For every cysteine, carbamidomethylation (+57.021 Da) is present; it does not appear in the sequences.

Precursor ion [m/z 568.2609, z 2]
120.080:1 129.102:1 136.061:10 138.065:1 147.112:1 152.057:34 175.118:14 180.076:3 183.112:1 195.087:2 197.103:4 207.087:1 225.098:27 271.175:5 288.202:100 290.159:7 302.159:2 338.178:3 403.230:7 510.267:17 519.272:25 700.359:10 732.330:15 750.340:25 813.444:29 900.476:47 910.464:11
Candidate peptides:
* HSLS[Phospho]LDDIR | very strong, 99%
PTMs: phosphorylation on S4
Cleavages seen: 5 of 8
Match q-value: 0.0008
Source protein: FERM domain-containing protein 6 (FRMD6, Q96NE9)
Position in protein: 541-549
Protein's organism: Homo sapiens
Annotation: y1+ = 175.118, a2+ = 197.103, b2-H2O+ = 207.087, b2+ = 225.098, y2-NH3+ = 271.175, y2+ = 288.202, b3+ = 338.178, y3+ = 403.230, parent-H3PO4++ = 519.272, y6-H3PO4+ = 700.359, b7-H3PO4+ = 750.340, y7-H3PO4+ = 813.444, y8-H3PO4+ = 900.476

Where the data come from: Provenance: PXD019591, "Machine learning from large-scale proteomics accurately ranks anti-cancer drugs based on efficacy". Source organism: Homo sapiens. Recorded for this sample: material: cancer cell line. Digestion enzyme: trypsin. Note that the instrument was Q Exactive Plus.